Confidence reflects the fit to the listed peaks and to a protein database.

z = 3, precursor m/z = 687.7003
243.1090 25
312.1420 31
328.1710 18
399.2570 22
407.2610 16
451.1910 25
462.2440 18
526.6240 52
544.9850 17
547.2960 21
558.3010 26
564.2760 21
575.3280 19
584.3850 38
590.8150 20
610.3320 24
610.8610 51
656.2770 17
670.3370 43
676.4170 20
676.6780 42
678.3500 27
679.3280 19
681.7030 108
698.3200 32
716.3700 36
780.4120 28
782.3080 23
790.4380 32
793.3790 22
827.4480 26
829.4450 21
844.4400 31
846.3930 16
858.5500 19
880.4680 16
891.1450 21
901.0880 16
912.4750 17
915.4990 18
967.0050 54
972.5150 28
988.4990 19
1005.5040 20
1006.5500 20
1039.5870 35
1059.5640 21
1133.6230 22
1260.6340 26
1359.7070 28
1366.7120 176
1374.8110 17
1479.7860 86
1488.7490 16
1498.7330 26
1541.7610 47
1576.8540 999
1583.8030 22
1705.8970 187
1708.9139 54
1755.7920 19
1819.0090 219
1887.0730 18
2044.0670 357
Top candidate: QNLEPLFE(me)QYINNLRR [35%]; none of these [65%]
Neutral mass: 2060.079 Da
Assigned peaks:
610.3320 y9++
1366.7120 y10+
1479.7860 y11+
1576.8540 y12+
1705.8970 y13+
1819.0090 y14+
967.0050 y15++
243.1090 b2+
1059.5640 y8-NH3+
780.4120 y12-NH3++
844.4400 y13-H2O++
564.2760 b5-H2O+
678.3500 b6-NH3+
681.7030 parent-H2O+++

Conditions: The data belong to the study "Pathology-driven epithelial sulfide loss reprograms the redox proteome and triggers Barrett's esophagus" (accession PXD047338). Species of origin: Homo sapiens. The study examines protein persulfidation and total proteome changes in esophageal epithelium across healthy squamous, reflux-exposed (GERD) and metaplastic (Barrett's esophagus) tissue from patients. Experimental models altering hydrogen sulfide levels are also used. Biopsies lysed in HEN buffer with NBF-Cl; persulfidated proteins enriched (dimedone-based switch) or total proteome after methanol/chloroform precipitation; trypsin digestion, HLB desalting; nanoLC C18 gradient, timsTOF Pro 2 PASEF DDA; PEAKS Online. The sample: material: esophageal biopsy. The digesting enzyme was trypsin. MS/MS acquired on timsTOF Pro 2.